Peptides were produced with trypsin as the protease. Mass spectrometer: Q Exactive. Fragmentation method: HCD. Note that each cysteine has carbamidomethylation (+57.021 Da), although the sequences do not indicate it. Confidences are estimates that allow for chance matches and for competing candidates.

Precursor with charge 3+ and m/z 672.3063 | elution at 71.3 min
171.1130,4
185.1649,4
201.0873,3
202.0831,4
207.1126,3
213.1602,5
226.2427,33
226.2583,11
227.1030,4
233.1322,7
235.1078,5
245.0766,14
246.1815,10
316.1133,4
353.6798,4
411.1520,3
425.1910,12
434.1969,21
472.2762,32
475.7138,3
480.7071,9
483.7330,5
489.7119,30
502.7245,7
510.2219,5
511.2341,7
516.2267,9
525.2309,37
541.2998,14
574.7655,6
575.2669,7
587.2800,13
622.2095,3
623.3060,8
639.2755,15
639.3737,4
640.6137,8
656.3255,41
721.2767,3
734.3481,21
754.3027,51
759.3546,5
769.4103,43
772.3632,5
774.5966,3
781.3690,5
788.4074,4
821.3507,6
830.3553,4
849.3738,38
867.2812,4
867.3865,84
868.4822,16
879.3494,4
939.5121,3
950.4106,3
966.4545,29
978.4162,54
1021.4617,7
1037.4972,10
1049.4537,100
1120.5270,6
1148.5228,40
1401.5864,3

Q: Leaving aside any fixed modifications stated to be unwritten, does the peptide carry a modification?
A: Yes. To be listed: phosphorylation on S13.

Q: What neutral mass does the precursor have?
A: The value is 2013.897 Da, the product of (m/z − 1.00728) and 3.

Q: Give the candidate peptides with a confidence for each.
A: VRDESFDEAVLDS[+79.9663]PEVK - confident, 99%

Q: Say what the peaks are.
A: [(1049.4537, "b9"), (867.3865, "y7"), (978.4162, "b8"), (754.3027, "y6"), (769.4103, "y7-H3PO4"), (656.3255, "y6-H3PO4"), (1148.5228, "b10"), (849.3738, "b7"), (525.2309, "b9^2"), (472.2762, "y4"), (489.7119, "b8^2"), (966.4545, "y8"), (734.3481, "b6"), (434.1969, "y7^2"), (868.4822, "y8-H3PO4"), (639.2755, "y5"), (245.0766, "int. DE"), (541.2998, "y5-H3PO4"), (587.2800, "b5"), (425.1910, "b7^2"), (1037.4972, "y9"), (246.1815, "y2"), (516.2267, "b9-H2O^2"), (480.7071, "b8-H2O^2"), (1021.4617, "a9"), (575.2669, "b10^2 13C"), (574.7655, "b10^2"), (1120.5270, "a10"), (483.7330, "y8^2"), (213.1602, "int. VL"), (235.1078, "int. SF"), (185.1649, "int. VL-CO"), (316.1133, "int. DEA"), (227.1030, "int. PE"), (171.1130, "int. AV"), (939.5121, "y9-H3PO4"), (207.1126, "int. SF-CO"), (201.0873, "int. EA")]

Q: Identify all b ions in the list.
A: b5, b6, b7, b8, b9 and b10.

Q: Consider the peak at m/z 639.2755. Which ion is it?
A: That's y5 at m/z 639.2755, in other words the last 5 residues (SPEVK), charge 1+.

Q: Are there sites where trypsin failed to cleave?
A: 1: after R2.

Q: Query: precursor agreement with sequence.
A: The theoretical m/z is 672.3050, which gives an error of +1.9 ppm.